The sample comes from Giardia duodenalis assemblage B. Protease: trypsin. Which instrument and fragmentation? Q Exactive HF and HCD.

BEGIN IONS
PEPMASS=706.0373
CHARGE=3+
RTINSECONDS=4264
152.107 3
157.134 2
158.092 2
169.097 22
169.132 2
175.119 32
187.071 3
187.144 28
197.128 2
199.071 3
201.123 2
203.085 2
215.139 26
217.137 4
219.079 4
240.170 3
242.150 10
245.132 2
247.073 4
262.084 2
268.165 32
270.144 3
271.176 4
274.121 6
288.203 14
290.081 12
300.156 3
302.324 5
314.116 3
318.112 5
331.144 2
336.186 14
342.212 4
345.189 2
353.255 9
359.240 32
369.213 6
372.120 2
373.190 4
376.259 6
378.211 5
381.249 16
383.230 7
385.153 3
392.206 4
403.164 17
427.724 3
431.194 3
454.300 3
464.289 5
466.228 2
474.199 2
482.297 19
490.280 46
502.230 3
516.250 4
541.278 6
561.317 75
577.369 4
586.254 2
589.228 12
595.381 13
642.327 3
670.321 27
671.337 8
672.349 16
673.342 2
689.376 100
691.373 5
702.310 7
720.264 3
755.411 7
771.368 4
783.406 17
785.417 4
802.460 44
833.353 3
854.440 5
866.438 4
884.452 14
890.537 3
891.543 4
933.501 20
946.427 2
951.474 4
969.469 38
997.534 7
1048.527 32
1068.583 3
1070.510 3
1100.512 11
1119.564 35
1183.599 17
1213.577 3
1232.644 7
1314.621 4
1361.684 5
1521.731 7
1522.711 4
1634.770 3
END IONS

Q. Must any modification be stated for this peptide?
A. Yes, it is modified: carbamidomethylation on C7.

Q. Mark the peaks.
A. 175.12 -> y1; 288.20 -> y2; 359.24 -> y3; 490.28 -> y4; 561.32 -> y5; 689.38 -> y6; 345.19 -> y6^2; 802.46 -> y7; 933.50 -> y8; 1048.53 -> y9; 1119.56 -> y10; 1232.64 -> y11; 1361.68 -> y12; 1521.73 -> y13; 215.14 -> b2; 383.23 -> b4; 482.30 -> b5; 595.38 -> b6; 755.41 -> b7; 884.45 -> b8; 997.53 -> b9; 1068.58 -> b10; 1183.60 -> b11; 158.09 -> y1-NH3; 271.18 -> y2-NH3; 342.21 -> y3-NH3; 672.35 -> y6-NH3; 516.25 -> y9-NH3^2; 197.13 -> b2-H2O; 464.29 -> b5-H2O; 577.37 -> b6-H2O; 866.44 -> b8-H2O; 187.14 -> a2; 454.30 -> a5; 169.10 -> internal PA; 187.07 -> internal AD; 203.09 -> internal AM; 217.14 -> internal ML-CO; 219.08 -> internal DM-CO; 242.15 -> internal LQ; 245.13 -> internal ML; 247.07 -> internal DM; 262.08 -> internal C[+57.0215]E-CO; 268.17 -> internal PAV; 270.14 -> internal TPA; 274.12 -> internal IC[+57.0215]; 290.08 -> internal C[+57.0215]E; 300.16 -> internal IAD; 318.11 -> internal ADM; 331.14 -> internal QAM; 369.21 -> internal TPAV; 373.19 -> internal VIC[+57.0215]; 381.25 -> internal PAVI; 385.15 -> internal IC[+57.0215]E-H2O; 403.16 -> internal IC[+57.0215]E; 431.19 -> internal IADM; 474.20 -> internal C[+57.0215]EIA; 502.23 -> internal VIC[+57.0215]E; 541.28 -> internal PAVIC[+57.0215]; 670.32 -> internal PAVIC[+57.0215]E

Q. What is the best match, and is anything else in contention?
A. {"ITPAVIC[+57.0215]EIADMLQAMAIR": "firm"}

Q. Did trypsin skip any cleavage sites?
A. Missed cleavages: none.